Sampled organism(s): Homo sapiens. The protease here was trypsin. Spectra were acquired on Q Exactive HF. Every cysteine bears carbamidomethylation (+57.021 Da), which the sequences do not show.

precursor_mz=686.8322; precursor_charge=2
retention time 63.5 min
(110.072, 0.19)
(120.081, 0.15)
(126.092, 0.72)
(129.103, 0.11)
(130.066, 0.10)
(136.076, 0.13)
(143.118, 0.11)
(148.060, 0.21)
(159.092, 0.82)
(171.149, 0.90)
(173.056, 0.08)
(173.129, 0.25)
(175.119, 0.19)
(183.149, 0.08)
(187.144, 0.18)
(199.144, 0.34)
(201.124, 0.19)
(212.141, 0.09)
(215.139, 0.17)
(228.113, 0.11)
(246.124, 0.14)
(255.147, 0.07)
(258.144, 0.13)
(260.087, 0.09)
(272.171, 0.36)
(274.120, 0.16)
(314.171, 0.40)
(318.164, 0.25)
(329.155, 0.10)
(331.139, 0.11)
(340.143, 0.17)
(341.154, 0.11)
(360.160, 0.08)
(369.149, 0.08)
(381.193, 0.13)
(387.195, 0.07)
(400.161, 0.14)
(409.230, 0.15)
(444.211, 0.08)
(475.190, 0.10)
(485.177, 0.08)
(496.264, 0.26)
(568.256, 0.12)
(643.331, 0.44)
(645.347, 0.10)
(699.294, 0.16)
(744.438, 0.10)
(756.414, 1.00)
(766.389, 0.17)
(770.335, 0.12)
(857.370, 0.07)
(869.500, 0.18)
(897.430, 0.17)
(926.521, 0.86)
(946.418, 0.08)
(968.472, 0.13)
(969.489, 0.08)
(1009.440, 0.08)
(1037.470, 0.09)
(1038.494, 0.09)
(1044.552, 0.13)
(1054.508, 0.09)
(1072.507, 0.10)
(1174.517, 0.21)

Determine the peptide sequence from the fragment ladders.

The 2+ precursor at m/z 686.8322 corresponds to a neutral mass of 1371.650 Da.

y ladder, starting at 19.018 for water plus a proton, read from the C-terminus:
y1 148.060: +129.042 = E
y? 318.164: +170.104 = tentatively A + V, or G + L/I, order unknown
y? 946.418: +628.254 = a gap, left open
y? 1174.517: +228.099 = tentatively D + L/I, or E + V, or M + P, or N + N, order unknown
Mass difference, last y ion to MH+: 198.14 = tentatively V + V

b series, read from the N-terminus, beginning at a proton (1.007):
b2 199.144: +198.137 = tentatively V + V
b3 314.171: +115.027 = D
b? 766.389: +452.218 = a gap, left open
b? 897.430: +131.041 = M
b? 968.472: +71.042 = A
The last b ion falls 386.17 short of MH+ minus water, which corresponds to a gap, left open

From b 314.171, y 946.418 and the neutral mass: 113.08 = L/I
From b 766.389, y 946.418 and the neutral mass: 339.14 = a gap, left open
From b 968.472, y 318.164 and the neutral mass: 87.03 = S

Together the steps give (198.137 Da)DL(339.14 Da)MAS(170.104 Da)E, with each open stretch written as its mass. L = Leu or Ile.

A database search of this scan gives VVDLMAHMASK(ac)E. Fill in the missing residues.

VV accounts for the 198.137 gap (calc. 198.137).
MAH accounts for the 339.14 gap (calc. 339.137).
K(ac) accounts for the 170.104 gap (calc. 170.106).
Whole peptide: calculated 1371.653 Da, measured 1371.650.

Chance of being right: 0.99
Ions assigned: 148.060 [y1 +E] | 318.164 [y2 +K(ac)] | 946.418 [y8] | 1174.517 [y10 +DL] | 199.144 [b2 +VV] | 314.171 [b3 +D] | 766.389 [b7] | 897.430 [b8 +M] | 968.472 [b9 +A] | 171.149 [a2] | 340.143 [int(MAH)] | 360.160 [int(DLM)] | 110.072 [imm. H] | 126.092 [imm. K(ac)-17] | 143.118 [imm. K(ac)]